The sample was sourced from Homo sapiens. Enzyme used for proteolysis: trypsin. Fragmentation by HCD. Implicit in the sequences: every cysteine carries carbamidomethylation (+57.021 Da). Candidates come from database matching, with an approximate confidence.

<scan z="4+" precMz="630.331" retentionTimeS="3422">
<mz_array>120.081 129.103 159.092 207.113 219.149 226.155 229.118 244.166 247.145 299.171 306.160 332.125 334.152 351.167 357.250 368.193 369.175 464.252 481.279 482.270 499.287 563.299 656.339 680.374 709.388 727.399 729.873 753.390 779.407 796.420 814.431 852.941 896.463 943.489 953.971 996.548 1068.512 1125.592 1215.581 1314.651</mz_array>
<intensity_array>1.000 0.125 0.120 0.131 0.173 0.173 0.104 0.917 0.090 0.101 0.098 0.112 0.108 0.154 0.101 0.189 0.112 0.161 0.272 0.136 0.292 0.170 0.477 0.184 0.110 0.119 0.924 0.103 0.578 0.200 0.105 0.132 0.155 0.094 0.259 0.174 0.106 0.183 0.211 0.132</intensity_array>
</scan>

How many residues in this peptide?
It has 22 residues.

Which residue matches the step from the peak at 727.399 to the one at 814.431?
It works out to 87.032, which fits serine (S) (residue mass 87.032).

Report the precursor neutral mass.
Applying (m/z − 1.00728) × 4 yields 2517.295 Da.

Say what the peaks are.
244.166	y2 +PK
357.250	y3 +L
680.374	y6 +GEH
996.548	y9 +TSK
1125.592	y10 +E
563.299	y10^2+
656.339	y11^2+ +W
729.873	y12^2+ +F
779.407	y13^2+ +V
852.941	y14^2+ +F
896.463	y15^2+ +S
953.971	y16^2+ +D
299.171	b3 +QGL
499.287	b5 +SL
727.399	b7 +ID
814.431	b8 +S
129.103	y1-H2O
226.155	y2-H2O
368.193	b4-H2O
369.175	b4-NH3
481.279	b5-H2O
709.388	b7-H2O
796.420	b8-H2O
943.489	b9-H2O
219.149	int. FV-CO
229.118	int. ID
247.145	int. FV
120.081	Imm-F
159.092	Imm-W

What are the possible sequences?
QGLSLIDSFVFWETSKGEHLPK (99%)

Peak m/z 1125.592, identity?
At m/z 1125.592 the ion is y10, which denotes the last 10 residues (ETSKGEHLPK), charge 1+.

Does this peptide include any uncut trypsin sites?
1 found, after K16.

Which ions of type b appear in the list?
b3, b5, b7 and b8.